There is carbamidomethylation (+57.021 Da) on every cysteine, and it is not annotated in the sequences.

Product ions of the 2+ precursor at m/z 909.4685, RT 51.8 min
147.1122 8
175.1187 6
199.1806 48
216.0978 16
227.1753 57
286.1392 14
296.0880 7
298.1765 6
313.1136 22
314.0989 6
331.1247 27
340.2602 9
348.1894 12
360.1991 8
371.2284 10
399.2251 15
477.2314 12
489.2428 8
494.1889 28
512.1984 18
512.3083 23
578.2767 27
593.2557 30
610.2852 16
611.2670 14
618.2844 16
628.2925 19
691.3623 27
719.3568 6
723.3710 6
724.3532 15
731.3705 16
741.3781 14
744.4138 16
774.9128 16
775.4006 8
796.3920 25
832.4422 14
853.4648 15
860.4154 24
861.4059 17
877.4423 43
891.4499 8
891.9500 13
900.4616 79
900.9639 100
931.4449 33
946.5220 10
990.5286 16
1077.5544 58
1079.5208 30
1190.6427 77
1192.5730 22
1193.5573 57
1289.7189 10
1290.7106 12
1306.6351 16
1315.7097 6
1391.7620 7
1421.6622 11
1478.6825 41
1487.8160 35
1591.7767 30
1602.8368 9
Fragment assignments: y1 +K 147.11, y3 +NS 348.19, y4 +E 477.23, y5 +T 578.28, y6 +L 691.36, y7 +W 877.44, y8 +L 990.53, y9 +S 1077.55, y10 +L 1190.64, y11 +V 1289.72, y13 +PT 1487.82, y13²⁺ 744.41, y14 +D 1602.84, b2 +QS 216.10, b3 +D 331.12, b6 +PTV 628.29, b7 +L 741.38, y7-NH3 860.42, b3-H2O 313.11, b3-NH3 314.10, b5-NH3 512.20, b6-H2O 610.29, b6-NH3 611.27, b7-H2O 723.37, b7-NH3 724.35, prec-H2O²⁺ 900.46, prec-NH3²⁺ 900.96, int(PTV) 298.18
Suggested sequence: QSDPTVLSLWLTENSK (confidence 99%)
Molecular formula: C80H128N20O28 | Explained intensity: 51% | Bonds covered: 12 of 15 | Precursor neutral mass: 1816.922 Da | Residues the ladder does not order: Q1-S2, P4-T5, N14-S15
Probable second peptide in the scan: IILGDINFAEIEEANR (2+, m/z 908.98): y1 175.12, b2 227.18, b3 340.26, y3 360.20, y4 489.24, b5 512.31, y5 618.28, y6 731.37, y8 931.44

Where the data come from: Experimental condition: run type: standard. How were the ions fragmented? By HCD. Origin: chemical peptide synthesis.